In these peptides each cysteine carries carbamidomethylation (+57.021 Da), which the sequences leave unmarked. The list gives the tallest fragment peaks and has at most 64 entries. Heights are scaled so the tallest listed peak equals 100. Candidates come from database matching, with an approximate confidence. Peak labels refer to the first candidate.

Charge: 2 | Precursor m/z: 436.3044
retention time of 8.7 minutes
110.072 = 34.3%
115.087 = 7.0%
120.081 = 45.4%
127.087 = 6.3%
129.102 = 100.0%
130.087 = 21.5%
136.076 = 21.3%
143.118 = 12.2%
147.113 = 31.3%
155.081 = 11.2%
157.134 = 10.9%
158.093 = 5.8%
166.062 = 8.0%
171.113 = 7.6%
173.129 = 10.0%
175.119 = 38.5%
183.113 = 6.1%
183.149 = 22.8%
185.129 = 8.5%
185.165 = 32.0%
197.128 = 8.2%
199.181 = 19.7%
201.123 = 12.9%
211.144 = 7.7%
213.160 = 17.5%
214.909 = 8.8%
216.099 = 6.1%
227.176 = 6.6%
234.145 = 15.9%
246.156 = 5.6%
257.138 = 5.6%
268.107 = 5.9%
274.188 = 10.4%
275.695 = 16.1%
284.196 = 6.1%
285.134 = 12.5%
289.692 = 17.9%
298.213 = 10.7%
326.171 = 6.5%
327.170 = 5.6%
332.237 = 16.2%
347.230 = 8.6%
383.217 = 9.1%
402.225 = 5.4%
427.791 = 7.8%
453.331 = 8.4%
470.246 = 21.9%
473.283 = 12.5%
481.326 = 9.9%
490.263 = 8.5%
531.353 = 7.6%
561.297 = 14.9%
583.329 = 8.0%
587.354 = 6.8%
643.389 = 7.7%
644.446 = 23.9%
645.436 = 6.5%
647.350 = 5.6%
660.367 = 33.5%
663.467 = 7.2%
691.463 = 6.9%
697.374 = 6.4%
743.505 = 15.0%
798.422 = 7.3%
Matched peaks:
mz,ion
147.113,y1 +K
234.145,y2 +S
347.230,y3 +L
531.353,y5 +AL
743.505,y7 +VL
129.102,y1-H2O
130.087,y1-NH3
211.144,b2-NH3
427.791,prec-NH3++
Interpretation: KVLALLSK
Match confidence: 99%
PTMs: none
Monoisotopic mass: 870.5902 Da
Error: +4.6 ppm
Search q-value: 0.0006
From protein: valine--tRNA ligase (LOC100833141, I1H3J7)
Location: 846-853
Observed mass: 870.594 Da
Stretches of unproven order: V2-L3, A4-L5

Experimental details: Taxonomy: Brachypodium distachyon. Recorded for this sample: material: leaf; health: healthy; extract: co-immunoprecipitation eluate, in-gel trypsin digest. Proteins were digested with trypsin. Instrument and fragmentation method: Q Exactive HF, HCD.